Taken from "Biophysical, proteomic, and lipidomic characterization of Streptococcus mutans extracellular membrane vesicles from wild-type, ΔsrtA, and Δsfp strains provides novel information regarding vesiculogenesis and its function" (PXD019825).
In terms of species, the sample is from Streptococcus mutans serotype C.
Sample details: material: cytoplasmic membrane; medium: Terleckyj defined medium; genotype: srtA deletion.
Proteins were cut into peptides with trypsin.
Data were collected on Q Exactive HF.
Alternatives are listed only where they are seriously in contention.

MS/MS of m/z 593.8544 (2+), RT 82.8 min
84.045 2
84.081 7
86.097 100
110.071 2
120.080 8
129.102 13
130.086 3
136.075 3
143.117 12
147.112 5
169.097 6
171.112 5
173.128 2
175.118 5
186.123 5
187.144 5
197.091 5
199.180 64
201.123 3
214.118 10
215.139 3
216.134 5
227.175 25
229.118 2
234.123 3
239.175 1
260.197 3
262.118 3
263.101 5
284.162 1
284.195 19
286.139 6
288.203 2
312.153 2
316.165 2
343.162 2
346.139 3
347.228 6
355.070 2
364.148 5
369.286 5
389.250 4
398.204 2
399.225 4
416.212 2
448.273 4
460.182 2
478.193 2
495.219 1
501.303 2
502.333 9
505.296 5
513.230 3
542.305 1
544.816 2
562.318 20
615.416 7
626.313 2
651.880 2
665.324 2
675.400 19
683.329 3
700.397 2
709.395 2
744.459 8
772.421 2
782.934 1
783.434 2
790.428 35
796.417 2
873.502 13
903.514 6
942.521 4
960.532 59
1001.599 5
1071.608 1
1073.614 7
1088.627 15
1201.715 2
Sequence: LLGIDLGGTSIK, probability 99%
Modified residues: none
Molecular formula: C53H95N13O17
Intensity explained: 70%
Bonds covered: 11 of 11
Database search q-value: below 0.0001
Neutral mass: 1185.694 Da
Order taken from the database: none
Identified fragments: immonium L/I = 86.097 | a2 = 199.180 | y10 = 960.532 | y8 = 790.428 | b2 = 227.175 | y6 = 562.318 | b3 = 284.195 | y7 = 675.400 | y1-H2O = 129.102 | LG-CO internal = 143.117 | immonium K-NH3 = 84.081 | y11 = 1073.614 | y9 = 903.514 | y3 = 347.228 | GID internal = 286.139 | y5 = 505.296 | LG internal = 171.112 | y1 = 147.112 | LGID internal = 399.225 | y10-H2O = 942.521 | y4 = 448.273 | y2 = 260.197 | y1-NH3 = 130.086 | SI internal = 201.123 | y8-H2O = 772.421 | SI-CO internal = 173.128 | ID internal = 229.118 | DLGG internal = 343.162